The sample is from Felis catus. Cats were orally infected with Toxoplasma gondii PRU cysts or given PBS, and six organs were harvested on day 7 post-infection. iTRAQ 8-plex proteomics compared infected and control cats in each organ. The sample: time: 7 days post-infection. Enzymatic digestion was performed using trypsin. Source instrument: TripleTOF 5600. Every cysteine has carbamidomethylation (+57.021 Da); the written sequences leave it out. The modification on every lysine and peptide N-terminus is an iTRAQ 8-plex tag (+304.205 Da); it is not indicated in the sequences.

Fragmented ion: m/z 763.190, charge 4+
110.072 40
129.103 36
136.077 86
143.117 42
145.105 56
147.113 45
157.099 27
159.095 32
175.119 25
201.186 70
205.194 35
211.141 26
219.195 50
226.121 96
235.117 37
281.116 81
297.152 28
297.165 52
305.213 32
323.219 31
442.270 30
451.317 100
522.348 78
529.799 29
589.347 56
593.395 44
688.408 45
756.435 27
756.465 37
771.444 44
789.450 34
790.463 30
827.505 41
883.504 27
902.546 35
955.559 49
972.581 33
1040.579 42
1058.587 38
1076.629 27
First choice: HFVTISSPLATQIPQAVGAAYAAK (0.90)
Calculated mass: 3048.7222 Da | Matched intensity: 55% | Organism: Felis catus | Neutral mass: 3048.731 Da | Order taken from the database: S6-V17, G18-A19
Assignments:
  110.072 Imm-H
  129.103 int(VG-CO)
  136.077 Imm-Y
  157.099 int(VG)
  226.121 int(PQ)
  305.213 intact tag
  442.270 b1
  451.317 y1
  522.348 y2
  529.799 b7-H2O^2+
  589.347 b2
  593.395 y3
  688.408 b3
  756.465 y4
  771.444 b4-H2O
  789.450 b4
  827.505 y5
  902.546 b5
  955.559 y7
  1058.587 b7-H2O